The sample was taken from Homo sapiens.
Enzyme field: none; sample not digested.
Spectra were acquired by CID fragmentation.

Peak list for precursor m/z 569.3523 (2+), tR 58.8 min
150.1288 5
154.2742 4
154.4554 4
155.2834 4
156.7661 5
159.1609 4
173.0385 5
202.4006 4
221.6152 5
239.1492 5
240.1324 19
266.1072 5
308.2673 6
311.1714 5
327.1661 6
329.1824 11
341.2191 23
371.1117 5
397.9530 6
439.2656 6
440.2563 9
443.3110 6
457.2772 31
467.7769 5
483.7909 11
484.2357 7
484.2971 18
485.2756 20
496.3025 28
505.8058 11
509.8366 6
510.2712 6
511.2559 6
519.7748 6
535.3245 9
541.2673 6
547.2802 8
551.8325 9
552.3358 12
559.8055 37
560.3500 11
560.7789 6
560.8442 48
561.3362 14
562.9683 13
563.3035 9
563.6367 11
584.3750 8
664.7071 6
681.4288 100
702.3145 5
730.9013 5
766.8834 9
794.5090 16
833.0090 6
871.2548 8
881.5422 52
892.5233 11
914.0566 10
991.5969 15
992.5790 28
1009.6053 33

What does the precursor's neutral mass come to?
1136.690 Da, from (m/z − 1.00728) × 2.

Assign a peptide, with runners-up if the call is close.
KQSLPPGLAVK, 99%

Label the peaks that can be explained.
239.1492 [b2-H2O]; 240.1324 [b2-NH3]; 311.1714 [internal-QSL-H2O]; 327.1661 [b3-NH3]; 329.1824 [internal-QSL]; 341.2191 [y7^2]; 439.2656 [b4-H2O]; 440.2563 [b4-NH3]; 457.2772 [b4]; 496.3025 [b10^2]; 535.3245 [internal-PPGLAV]; 560.3500 [prec-H2O^2]; 560.8442 [prec-NH3^2]; 584.3750 [y6]; 681.4288 [y7]; 794.5090 [y8]; 881.5422 [y9]; 892.5233 [b9]; 991.5969 [b10]; 992.5790 [y10-NH3]; 1009.6053 [y10]

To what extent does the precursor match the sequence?
Theoretical m/z 569.3531; mass error -1.5 ppm.